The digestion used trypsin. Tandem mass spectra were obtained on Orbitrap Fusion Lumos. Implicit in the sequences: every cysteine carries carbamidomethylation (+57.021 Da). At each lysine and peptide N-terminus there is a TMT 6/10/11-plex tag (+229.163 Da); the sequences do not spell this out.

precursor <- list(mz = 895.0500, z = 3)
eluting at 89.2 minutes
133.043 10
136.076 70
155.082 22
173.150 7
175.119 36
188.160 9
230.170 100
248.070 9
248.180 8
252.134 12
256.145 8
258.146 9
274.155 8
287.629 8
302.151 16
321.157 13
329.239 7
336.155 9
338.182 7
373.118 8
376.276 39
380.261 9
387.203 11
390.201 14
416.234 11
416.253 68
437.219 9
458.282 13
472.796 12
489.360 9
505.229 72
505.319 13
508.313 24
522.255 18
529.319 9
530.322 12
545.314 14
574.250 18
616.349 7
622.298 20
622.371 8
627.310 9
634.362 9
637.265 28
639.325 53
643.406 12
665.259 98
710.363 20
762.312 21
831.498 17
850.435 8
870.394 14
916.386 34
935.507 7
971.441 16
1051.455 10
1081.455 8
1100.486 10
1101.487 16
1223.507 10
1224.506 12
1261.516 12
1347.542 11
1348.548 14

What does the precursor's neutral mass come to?
2682.128 Da [(m/z − 1.00728) × 3].

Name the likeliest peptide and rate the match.
CDCPPGYSGLSCETCAPGFYR [99%]

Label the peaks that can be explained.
{"immonium C(cam)": 133.043, "immonium Y": 136.076, "int. PG": 155.082, "y1": 175.119, "whole tag": 230.170, "int. SC": 248.070, "int. PPG": 252.134, "int. SGL": 258.146, "int. PGF": 302.151, "y2-NH3": 321.157, "y2": 338.182, "int. DCP": 373.118, "b1": 390.201, "b2": 505.229, "y5-NH3": 622.298, "a3": 637.265, "y5": 639.325, "b3": 665.259, "y6": 710.363, "b4": 762.312, "y7": 870.394, "b6": 916.386, "y8": 971.441, "y9": 1100.486, "b9": 1223.507, "b9 M+1": 1224.506, "y11": 1347.542, "y11 M+1": 1348.548}

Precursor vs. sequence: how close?
m/z (calc) = 895.0464; error = +4.0 ppm.

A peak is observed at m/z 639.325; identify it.
At m/z 639.325 the ion is y5, which denotes the last 5 residues (PGFYR), charge 1+.

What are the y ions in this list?
y1, y2, y5, y6, y7, y8, y9 and y11.

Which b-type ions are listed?
b1, b2, b3, b4, b6 and b9.